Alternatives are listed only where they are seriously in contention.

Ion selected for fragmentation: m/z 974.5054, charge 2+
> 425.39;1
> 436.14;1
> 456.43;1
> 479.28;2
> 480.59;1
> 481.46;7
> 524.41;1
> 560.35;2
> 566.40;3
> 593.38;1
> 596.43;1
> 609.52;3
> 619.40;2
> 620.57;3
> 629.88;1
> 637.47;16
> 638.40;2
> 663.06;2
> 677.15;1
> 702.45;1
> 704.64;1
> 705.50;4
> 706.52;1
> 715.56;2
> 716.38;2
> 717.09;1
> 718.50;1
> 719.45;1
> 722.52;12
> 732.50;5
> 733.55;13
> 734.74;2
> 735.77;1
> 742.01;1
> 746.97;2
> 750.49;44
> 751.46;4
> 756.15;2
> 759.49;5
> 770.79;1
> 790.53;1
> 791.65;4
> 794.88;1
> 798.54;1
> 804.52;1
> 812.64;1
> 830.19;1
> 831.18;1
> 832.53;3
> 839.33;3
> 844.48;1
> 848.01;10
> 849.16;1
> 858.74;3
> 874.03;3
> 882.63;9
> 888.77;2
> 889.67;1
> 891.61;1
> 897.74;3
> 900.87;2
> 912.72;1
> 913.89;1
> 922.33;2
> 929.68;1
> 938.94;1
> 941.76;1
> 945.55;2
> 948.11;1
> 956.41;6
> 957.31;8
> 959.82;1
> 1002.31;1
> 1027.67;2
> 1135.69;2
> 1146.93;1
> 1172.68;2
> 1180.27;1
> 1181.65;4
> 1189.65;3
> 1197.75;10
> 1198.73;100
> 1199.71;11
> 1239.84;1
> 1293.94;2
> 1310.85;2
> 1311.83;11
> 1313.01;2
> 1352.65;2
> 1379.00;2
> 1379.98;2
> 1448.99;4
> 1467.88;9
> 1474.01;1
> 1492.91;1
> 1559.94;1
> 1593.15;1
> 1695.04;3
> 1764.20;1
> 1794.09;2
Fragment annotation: y4 = 481.46 | y6 +YD = 759.49 | y7 +V = 858.74 | y10 +PEN = 1198.73 | y11 +I = 1311.83 | y12 +H = 1448.99 | y15++ +SNN = 882.63 | b6 = 637.47 | b7 +I = 750.49 | b11 = 1189.65 | b13 +YD = 1467.88 | b14++ +N = 791.65 | b15 +L = 1695.04 | b15++ = 848.01 | b16 +V = 1794.09 | b16++ = 897.74 | y10-NH3 = 1181.65 | b7-H2O = 732.50 | b7-NH3 = 733.55 | b11-NH3 = 1172.68 | a6 = 609.52 | a7 = 722.52 | b6 iso1 = 638.40 | b7-NH3 iso1 = 734.74 | b7 iso1 = 751.46 | y10 iso1 = 1199.71 | y11 iso1 = 1313.01
Proposed peptides:
1. ALSNNHIPENVYDNLVK(+8.01)	firm
Modifications: a heavy SILAC label on K17
Calculated monoisotopic mass: 1946.9941 Da
Matched intensity: 69%
Backbone bonds with an ion: 10 of 16
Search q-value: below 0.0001
Protein match: Oligopeptidase F (NWMN_0870, A0A0H3KBV6)
Residues: 261-277
Observed mass: 1946.996 Da

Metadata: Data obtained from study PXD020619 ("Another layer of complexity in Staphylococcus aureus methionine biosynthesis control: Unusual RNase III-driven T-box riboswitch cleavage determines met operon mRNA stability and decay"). The analysed material came from Staphylococcus aureus subsp. aureus str. Newman. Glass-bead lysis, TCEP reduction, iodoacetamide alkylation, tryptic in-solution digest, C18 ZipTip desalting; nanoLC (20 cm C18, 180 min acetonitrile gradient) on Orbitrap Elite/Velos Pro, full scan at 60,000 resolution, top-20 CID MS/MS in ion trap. The peptides come from proteins digested with trypsin. The technique used to fragment the peptides was CID. The fragment scans are low resolution (about ±0.5 m/z).